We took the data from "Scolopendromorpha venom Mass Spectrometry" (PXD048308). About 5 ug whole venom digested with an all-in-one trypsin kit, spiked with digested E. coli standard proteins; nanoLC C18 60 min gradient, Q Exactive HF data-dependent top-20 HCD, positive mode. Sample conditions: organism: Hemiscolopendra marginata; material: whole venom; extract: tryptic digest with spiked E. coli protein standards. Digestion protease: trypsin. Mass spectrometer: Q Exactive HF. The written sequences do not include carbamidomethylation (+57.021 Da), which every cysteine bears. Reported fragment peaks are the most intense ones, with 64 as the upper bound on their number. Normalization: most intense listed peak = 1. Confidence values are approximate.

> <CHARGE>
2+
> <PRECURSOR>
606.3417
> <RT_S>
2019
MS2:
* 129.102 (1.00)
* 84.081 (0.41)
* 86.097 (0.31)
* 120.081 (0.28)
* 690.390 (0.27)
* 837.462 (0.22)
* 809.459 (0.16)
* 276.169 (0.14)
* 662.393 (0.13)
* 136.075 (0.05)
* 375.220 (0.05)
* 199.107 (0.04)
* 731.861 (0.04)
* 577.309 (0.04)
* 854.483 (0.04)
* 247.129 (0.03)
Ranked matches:
1. GRYTVIFKDL, 90%
PTMs: none
Chemical formula: C57H90N14O15
Bonds covered: 4 of 9
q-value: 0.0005
From protein: Venom protein (A0A646QCV0)
Position in protein: 71-80
Neutral mass: 1210.669 Da
Order not fixed by the main ion series: G1-V5, D9-L10
Assignments: immonium K-NH3 at 84.081, immonium L/I at 86.097, immonium F at 120.081, immonium Y at 136.075, y2+ at 247.129, y3+ at 375.220, b5+ at 577.309, b6+ at 690.390, b7+ at 837.462